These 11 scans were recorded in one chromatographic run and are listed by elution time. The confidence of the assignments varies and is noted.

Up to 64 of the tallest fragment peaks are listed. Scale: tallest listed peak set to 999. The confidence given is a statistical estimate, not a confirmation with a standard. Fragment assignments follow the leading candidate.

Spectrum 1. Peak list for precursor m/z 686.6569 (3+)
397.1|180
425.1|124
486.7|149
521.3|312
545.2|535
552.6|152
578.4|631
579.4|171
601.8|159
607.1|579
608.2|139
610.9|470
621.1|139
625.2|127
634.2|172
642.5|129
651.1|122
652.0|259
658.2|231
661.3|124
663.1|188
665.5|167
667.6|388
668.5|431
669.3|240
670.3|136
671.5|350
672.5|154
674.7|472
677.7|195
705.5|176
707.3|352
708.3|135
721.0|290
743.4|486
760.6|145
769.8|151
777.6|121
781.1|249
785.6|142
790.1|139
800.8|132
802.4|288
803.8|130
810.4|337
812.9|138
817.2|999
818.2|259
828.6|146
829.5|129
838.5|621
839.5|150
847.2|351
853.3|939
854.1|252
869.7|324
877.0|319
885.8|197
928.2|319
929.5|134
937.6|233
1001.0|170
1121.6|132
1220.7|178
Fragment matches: 578.4 y5, 838.5 y7, 610.9 b12++, 667.6 b13-H2O++, 707.3 y6, 521.3 y4, 721.0 y13++, 802.4 b8, 937.6 y8, 885.8 y16++, 1220.7 b12, 579.4 y5 M+1, 601.8 b12-H2O++, 839.5 y7 M+1, 760.6 b15-H2O++, 812.9 b16++, 708.3 y6 M+1, 1121.6 b11
Top candidate: NSSTIDALSTMVMEGSM[+57.0215]VK
Certainty: doubtful, 35%

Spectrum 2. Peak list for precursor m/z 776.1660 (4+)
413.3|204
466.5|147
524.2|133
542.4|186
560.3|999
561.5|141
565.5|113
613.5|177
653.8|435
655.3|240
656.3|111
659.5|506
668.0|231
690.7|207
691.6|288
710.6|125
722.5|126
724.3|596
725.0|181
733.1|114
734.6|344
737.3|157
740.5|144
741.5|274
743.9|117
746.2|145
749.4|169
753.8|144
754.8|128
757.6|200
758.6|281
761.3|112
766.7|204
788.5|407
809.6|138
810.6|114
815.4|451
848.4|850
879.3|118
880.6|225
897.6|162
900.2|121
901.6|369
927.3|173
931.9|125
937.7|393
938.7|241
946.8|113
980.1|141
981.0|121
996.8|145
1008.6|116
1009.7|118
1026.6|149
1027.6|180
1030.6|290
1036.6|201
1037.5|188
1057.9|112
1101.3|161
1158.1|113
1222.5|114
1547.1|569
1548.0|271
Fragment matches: 560.3 y5, 724.3 b13++, 1547.1 b14, 659.5 y6, 788.5 y7, 901.6 y8, 1030.6 y9, 1548.0 b14 M+1, 668.0 b12++, 1036.6 b19++, 542.4 y5-H2O, 1027.6 b19-H2O++, 1101.3 b20++, 466.5 b4, 980.1 b18++, 561.5 y5 M+1, 1009.7 b9, 1222.5 b22++, 565.5 b5
Top candidate: [+26.0157]-LVLNVGYSHPVEIVPEEGIEIEVPSQTK
Certainty: doubtful, 30%

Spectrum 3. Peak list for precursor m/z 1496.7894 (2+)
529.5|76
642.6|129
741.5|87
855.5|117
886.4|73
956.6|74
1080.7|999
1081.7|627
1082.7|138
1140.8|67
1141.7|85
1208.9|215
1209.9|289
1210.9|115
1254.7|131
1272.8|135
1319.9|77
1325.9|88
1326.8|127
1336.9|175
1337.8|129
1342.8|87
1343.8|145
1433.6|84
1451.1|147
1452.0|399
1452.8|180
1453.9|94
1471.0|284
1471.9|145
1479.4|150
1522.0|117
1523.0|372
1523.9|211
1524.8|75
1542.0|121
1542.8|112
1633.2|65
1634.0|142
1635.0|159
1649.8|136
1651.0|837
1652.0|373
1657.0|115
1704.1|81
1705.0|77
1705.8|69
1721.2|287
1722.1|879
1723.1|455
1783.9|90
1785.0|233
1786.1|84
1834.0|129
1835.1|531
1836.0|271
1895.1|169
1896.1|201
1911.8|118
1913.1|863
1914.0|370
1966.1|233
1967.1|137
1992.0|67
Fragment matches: 1080.7 y9, 1722.1 y15, 1913.1 b18, 1651.0 y14, 1081.7 y9 M+1, 1835.1 y16, 1723.1 y15 M+1, 1452.0 y12, 1652.0 y14 M+1, 1523.0 y13, 1914.0 b18 M+1, 1471.0 b14, 1836.0 y16 M+1, 1785.0 b17, 1966.1 y17, 1208.9 y10, 1523.9 y13 M+1, 1336.9 y11, 1635.0 y14-NH3 M+1, 1471.9 b14 M+1, 1634.0 y14-NH3, 1967.1 y17 M+1, 1254.7 b12-NH3, 642.6 y5, 1337.8 y11 M+1, 1542.0 b15, 855.5 y7, 1657.0 b16, 1542.8 b15 M+1, 1342.8 b13, 741.5 b7, 1141.7 b11-NH3, 1786.1 b17 M+1, 1319.9 y11-NH3, 529.5 y4, 956.6 b9, 1140.8 b11-H2O, 1992.0 b19-H2O
Top candidate: NNILSQASQAMLAQAN[+0.9840]QQPQNVLQLLR
Certainty: tentative, 45%
Could also be: NNILSQASQAMLAQANQ[+0.9840]QPQNVLQLLR - doubtful, 25%; NNILSQASQAMLAQANQQ[+0.9840]PQNVLQLLR - doubtful, 20%
The fragments leave the site open.

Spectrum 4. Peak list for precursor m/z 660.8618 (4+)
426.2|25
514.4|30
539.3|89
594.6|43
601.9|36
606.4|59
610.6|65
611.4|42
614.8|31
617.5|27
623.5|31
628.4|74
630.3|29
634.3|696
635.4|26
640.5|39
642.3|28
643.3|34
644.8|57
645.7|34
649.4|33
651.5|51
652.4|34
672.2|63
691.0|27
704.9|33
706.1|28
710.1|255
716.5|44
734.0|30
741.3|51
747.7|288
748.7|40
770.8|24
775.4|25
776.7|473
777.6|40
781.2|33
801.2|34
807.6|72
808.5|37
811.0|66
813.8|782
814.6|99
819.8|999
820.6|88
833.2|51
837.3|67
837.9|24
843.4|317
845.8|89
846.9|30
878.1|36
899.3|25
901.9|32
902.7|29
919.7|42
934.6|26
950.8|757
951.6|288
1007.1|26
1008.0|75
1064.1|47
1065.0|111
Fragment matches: 819.8 y21+++, 950.8 y16++, 634.3 y16+++, 776.7 y20+++, 843.4 y22+++, 747.7 y19+++, 710.1 y18+++, 845.8 y14++, 539.3 y5-H2O, 628.4 b6, 919.7 y8, 514.4 b5
Top candidate: LAESLNLPLEQ[+0.9840]IMHMPQHILLAK
Certainty: leaning, 80%
Could also be: LAESLNLPLEQIMHMPQ[+0.9840]HILLAK - doubtful, 15%
The fragments leave the site open.

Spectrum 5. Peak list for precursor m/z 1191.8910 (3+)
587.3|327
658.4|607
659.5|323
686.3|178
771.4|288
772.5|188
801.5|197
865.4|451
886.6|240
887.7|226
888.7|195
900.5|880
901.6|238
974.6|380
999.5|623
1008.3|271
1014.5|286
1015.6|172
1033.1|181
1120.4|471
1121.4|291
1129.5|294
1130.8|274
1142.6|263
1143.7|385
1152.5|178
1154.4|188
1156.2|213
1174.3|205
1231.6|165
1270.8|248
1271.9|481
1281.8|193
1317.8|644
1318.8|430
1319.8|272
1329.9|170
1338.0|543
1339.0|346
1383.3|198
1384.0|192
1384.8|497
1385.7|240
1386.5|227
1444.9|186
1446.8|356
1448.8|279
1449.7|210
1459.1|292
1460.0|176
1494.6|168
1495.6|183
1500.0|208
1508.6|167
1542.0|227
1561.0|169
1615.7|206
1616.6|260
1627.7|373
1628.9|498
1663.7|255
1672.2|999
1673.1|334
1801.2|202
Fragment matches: 1672.2 b30++, 900.5 b16++, 1317.8 y12, 658.4 y6, 1384.8 b12, 1120.4 b20-H2O++, 1318.8 y12 M+1, 1143.7 b10, 1627.7 b14, 1446.8 y13, 587.3 y5, 659.5 y6 M+1, 1129.5 y10 or b20++, 1459.1 b26++, 771.4 y7, 1014.5 y9, 1008.3 b18++, 1385.7 b12 M+1, 886.6 y8, 1500.0 y27++, 1152.5 y21++, 1494.6 b27++
Top candidate: M[+15.9949]SDLLQ[-17.0265]DVNQQLDQTANTLESTDQDIANQIRG
Certainty: doubtful, 20%
Could also be: M[+15.9949]SDLLQDVNQQLDQ[-17.0265]TANTLESTDQDIANQIRG - doubtful, 20%; M[+15.9949]SDLLQDVN[-17.0265]QQLDQTANTLESTDQDIANQIRG - doubtful, 5%; M[+15.9949]SDLLQDVNQ[-17.0265]QLDQTANTLESTDQDIANQIRG - doubtful, 5%
The fragments leave the site open.

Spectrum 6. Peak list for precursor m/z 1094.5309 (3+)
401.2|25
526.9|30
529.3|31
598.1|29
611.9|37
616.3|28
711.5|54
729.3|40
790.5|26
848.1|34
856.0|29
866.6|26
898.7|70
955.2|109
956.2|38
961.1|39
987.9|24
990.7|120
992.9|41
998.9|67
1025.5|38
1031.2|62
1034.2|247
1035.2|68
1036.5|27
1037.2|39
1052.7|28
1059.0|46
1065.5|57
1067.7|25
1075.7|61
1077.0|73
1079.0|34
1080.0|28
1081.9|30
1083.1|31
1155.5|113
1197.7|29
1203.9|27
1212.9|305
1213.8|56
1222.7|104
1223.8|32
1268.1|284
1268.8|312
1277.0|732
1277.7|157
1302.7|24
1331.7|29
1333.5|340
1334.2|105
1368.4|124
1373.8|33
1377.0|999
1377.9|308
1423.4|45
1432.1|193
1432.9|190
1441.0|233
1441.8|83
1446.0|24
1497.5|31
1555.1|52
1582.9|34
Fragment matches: 1377.0 y25++, 1277.0 y23++, 1333.5 y24++, 1212.9 y22++, 1268.1 y23-H2O++, 1034.2 y19++, 1441.0 y26++, 1432.1 y26-H2O++, 1368.4 y25-H2O++, 990.7 y18++, 1155.5 y21++, 955.2 y17++, 1222.7 y11, 898.7 y16++, 1059.0 b20++, 729.3 b7, 611.9 y11++, 848.1 y15++, 1373.8 b13, 1223.8 y11 M+1, 529.3 b5, 526.9 y9++, 1052.7 y9, 616.3 b6, 790.5 y14++, 401.2 b4, 1302.7 b12
Top candidate: ATDLQSIQ[+0.9840]DEISALTDEIDGISNRTEFNGK
Certainty: leaning, 70%

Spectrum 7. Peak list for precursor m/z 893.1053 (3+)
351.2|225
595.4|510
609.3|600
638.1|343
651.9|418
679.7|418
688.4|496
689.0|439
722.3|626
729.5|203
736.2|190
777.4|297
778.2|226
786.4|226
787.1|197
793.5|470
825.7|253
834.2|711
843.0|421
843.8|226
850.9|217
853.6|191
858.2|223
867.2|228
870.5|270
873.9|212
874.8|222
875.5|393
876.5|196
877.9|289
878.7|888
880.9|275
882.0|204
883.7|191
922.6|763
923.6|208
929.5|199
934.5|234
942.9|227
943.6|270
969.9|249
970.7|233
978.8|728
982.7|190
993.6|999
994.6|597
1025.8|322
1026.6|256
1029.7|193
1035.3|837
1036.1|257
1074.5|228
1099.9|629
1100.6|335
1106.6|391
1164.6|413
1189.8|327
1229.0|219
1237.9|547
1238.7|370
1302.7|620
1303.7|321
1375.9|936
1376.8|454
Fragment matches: no ion series assigned
Top candidate: no confident match

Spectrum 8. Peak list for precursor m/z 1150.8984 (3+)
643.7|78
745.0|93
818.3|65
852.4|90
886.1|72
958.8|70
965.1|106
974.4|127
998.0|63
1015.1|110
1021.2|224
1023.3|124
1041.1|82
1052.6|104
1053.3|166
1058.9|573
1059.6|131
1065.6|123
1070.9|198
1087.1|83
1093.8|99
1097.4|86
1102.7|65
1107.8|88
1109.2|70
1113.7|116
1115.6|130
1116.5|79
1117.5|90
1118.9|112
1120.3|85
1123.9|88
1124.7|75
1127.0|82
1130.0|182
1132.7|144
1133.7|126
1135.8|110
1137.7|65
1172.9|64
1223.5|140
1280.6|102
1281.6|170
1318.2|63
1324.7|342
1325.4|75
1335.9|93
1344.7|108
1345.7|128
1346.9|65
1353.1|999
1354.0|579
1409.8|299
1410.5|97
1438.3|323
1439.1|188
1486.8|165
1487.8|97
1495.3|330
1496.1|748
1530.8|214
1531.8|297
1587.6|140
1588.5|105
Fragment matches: 1353.1 y24++, 1058.9 y29+++ or y18++, 1324.7 y23++, 1495.3 y27++, 1438.3 y26++, 1409.8 y25++, 1021.2 y28+++, 1530.8 y28++, 1053.3 b20++, 1223.5 y21++, 1587.6 y29++ or y13, 1115.6 y19++, 1345.7 y11, 974.4 y16++, 965.1 y16-H2O++, 1117.5 b21++
Top candidate: YLLANGLGSDTDIAVQ[+0.9840]DDIEEEESLDIVRQK isolated at M+1
Certainty: fairly confident, 85%

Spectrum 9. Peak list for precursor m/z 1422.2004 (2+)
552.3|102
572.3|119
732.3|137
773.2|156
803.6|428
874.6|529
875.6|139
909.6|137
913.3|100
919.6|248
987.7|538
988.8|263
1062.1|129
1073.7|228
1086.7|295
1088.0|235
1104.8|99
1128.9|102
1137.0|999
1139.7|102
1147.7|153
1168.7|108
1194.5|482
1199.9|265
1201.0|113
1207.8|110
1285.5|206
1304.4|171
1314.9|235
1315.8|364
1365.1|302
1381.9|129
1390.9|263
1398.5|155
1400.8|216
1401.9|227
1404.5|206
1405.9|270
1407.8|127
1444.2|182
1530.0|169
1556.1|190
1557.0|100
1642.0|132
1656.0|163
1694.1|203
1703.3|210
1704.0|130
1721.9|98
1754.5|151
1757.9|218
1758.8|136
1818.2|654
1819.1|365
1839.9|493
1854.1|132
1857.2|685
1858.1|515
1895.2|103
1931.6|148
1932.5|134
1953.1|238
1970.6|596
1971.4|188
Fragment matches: 1137.0 y20++, 1857.2 b16, 1818.2 y16, 987.7 y9, 874.6 y8, 1858.1 b16 M+1, 1839.9 b16-NH3, 1194.5 y21++, 803.6 y7, 1819.1 y16 M+1, 1086.7 y10, 1199.9 y11, 988.8 y9 M+1, 1953.1 b17-NH3, 1314.9 y12, 1401.9 b12, 1757.9 b15, 1556.1 y14, 1530.0 b13, 875.6 y8 M+1, 732.3 y6, 909.6 y16++, 1758.8 b15 M+1, 572.3 b5, 1201.0 y11 M+1, 1557.0 y14 M+1
Top candidate: EEVVDPEDIDM[+15.9949]LQDLVLAATNE[+57.0215]ALK
Certainty: leaning, 65%

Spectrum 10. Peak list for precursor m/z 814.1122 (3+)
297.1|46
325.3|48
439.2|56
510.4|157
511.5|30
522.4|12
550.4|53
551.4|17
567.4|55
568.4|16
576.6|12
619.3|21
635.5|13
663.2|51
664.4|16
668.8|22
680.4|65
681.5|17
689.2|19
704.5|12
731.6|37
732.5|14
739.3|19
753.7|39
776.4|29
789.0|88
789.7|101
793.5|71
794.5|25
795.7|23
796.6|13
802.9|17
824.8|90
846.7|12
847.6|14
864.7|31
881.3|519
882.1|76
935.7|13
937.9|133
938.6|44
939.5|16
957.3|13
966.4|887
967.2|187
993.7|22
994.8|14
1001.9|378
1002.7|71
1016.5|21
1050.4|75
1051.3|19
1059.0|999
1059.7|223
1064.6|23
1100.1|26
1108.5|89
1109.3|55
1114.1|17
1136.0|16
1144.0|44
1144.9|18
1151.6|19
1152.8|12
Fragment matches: 1059.0 y20++, 966.4 y18++, 881.3 y16++, 1001.9 y19++, 510.4 b6, 937.9 y17++, 824.8 y15++, 1108.5 y21++, 789.0 y14++ or b17-H2O++, 793.5 b9, 439.2 b5, 567.4 b7, 325.3 b4, 753.7 y13++, 731.6 y6, 864.7 b10, 511.5 b6 M+1, 776.4 b9-NH3, 794.5 b9 M+1, 1064.6 y9, 568.4 b7 M+1, 732.5 y6 M+1
Top candidate: [+26.0157]-AGAVNAGLLAAQILSAFDEDLARK
Certainty: fairly confident, 85%

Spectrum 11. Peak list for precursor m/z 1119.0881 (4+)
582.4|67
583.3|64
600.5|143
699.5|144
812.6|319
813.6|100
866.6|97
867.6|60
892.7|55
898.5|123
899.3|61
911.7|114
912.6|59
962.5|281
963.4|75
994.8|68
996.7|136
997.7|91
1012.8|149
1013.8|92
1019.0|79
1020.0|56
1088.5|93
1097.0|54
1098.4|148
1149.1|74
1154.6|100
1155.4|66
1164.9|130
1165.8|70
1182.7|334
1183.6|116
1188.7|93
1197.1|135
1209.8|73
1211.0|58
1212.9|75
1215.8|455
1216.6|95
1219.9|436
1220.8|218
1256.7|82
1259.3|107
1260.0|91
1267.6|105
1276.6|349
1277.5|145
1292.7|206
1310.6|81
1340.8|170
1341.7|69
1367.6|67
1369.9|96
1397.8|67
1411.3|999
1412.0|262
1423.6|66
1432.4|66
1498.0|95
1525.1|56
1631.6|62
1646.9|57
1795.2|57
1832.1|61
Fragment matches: 1215.8 y33-H2O+++, 1219.9 b22++, 1276.6 b23++, 1182.7 b11, 812.6 y7, 962.5 y17++, 1012.8 y9, 1098.4 y29+++, 699.5 y6, 600.5 y5, 996.7 b9, 1197.1 y21++, 898.5 y16++, 1183.6 b11 M+1, 911.7 y8, 813.6 y7 M+1, 1369.9 a13, 1013.8 y9 M+1, 997.7 b9 M+1, 1019.0 y18++, 1212.9 y11, 994.8 y9-H2O, 1367.6 y24++, 582.4 b5, 1397.8 b13, 1631.6 b29++, 912.6 y8 M+1, 1795.2 y16
Top candidate: [+26.0157]-PETIDQTNASVSQSQQDLIDQLLKPEVQESLTVLVDQLPK
Certainty: doubtful, 25%

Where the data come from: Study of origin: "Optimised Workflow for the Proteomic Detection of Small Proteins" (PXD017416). Sample from Bacillus subtilis subsp. subtilis str. 168. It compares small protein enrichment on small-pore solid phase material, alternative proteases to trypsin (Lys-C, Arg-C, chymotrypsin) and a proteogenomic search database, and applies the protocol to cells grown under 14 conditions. Sample conditions: strain: 168 trp+; material: cells (intracellular proteins); extract: Lys-C digest; method: LTQ Orbitrap Elite, CID. The proteins underwent trypsin digestion. The technique used to fragment the peptides was CID. Fragment masses are of low resolution, good to about 0.5 m/z.